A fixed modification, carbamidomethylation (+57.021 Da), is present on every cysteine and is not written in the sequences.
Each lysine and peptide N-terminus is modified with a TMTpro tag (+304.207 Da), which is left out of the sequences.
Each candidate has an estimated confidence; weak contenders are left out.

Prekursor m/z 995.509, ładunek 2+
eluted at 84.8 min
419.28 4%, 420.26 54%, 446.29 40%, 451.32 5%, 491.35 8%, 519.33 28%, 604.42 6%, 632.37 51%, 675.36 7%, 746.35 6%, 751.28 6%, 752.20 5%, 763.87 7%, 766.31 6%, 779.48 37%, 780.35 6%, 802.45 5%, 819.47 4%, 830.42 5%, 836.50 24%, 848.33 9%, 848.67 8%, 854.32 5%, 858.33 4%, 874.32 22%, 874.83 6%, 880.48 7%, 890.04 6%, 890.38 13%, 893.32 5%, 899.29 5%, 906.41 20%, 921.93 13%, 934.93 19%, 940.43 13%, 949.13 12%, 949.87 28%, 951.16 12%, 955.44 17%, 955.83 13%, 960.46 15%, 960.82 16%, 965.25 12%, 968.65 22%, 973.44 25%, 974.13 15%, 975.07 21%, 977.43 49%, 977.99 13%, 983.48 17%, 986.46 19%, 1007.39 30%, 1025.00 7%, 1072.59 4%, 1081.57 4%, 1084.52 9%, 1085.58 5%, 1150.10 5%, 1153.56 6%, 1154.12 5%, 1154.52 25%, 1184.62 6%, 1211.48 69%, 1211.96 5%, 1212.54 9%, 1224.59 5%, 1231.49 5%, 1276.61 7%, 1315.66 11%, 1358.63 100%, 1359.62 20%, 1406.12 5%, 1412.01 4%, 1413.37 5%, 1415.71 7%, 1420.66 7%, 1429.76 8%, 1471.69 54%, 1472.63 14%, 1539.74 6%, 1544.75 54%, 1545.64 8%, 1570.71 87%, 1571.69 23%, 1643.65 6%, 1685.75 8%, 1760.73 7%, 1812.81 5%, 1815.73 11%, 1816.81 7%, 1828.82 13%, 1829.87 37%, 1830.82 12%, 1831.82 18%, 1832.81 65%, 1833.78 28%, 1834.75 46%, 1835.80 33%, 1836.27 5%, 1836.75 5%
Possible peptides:
1. DVIFGFTCANDVTAR (confident)
Molecular formula: C81[13C]7H137N21[15N]2O27S | Theoretical neutral mass: 1988.9951 Da | Bonds covered: 11 of 14 | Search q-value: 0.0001 | Protein match: 5-carboxymethyl-2-hydroxymuconate delta-isomerase (KY5_5724, A0A291QGK8) | Protein's organism: Streptomyces formicae | Order not fixed by the main ion series: V12-R15
Peak identities: y4 (446.29), y6 +ND (675.36), y7 +A (746.35), y8 +C (906.41), y9 +T (1007.39), y10 +F (1154.52), y11 +G (1211.48), y12 +F (1358.63), y13 +I (1471.69), y14 +V (1570.71), b1 +D (420.26), b2 +V (519.33), b3 +I (632.37), b4 +F (779.48), b5 +G (836.50), b6 +F (983.48), b7 +T (1084.52), b9 +CA (1315.66), b10 +N (1429.76), b11 +D (1544.75), b5-NH3 (819.47), a2 (491.35), a3 (604.42), prec-H2O^2 (986.46), b4 isotope (780.35), b7 isotope (1085.58), y12 isotope (1359.62), y13 isotope (1472.63), b11 isotope (1545.64), y14 isotope (1571.69)

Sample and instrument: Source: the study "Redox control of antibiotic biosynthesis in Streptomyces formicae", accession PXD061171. This sample is of Streptomyces formicae origin. The sample: material: whole-cell biomass; medium: SFM agar; time: 5 days growth. The proteins underwent trypsin digestion. Recorded with CID fragmentation (instrument: Orbitrap Eclipse). Fragment masses are of low resolution, good to about 0.5 m/z.